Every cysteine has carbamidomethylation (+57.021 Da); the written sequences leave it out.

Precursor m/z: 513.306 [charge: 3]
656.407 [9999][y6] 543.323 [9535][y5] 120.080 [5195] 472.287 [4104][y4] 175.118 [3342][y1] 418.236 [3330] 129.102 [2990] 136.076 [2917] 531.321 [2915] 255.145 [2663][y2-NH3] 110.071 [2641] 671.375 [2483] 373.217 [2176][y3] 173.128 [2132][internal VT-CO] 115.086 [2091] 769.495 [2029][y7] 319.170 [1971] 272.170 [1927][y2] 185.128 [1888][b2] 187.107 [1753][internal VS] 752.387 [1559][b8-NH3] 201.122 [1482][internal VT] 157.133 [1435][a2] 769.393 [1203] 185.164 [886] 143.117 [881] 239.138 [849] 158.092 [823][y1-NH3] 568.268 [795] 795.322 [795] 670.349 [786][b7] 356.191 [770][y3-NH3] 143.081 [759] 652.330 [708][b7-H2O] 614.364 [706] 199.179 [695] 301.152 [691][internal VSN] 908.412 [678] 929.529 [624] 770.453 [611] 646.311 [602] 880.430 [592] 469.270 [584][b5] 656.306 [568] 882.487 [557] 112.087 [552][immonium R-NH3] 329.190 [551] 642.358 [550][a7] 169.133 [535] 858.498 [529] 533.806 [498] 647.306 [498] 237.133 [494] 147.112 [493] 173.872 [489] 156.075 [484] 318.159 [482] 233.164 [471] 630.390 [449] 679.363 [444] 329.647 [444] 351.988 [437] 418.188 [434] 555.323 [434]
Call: LAQGVSNVLLAVTPR
Est. probability: 0.99
Other possibilities: none close
Modifications: none | Molecular formula: C68H120N20O20 | Calculated monoisotopic mass: 1536.8988 Da | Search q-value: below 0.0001 | Measured neutral mass: 1536.896 Da

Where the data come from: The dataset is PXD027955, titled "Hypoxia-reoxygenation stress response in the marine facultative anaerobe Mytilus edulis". This one is from Mytilus edulis. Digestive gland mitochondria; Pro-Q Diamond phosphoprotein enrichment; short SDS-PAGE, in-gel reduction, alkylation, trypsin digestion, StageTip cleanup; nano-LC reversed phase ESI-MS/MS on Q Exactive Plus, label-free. Conditions of this sample: material: digestive gland mitochondria; extract: phosphoprotein enrichment; treatment: normoxic control. Peptides were generated by digestion with trypsin.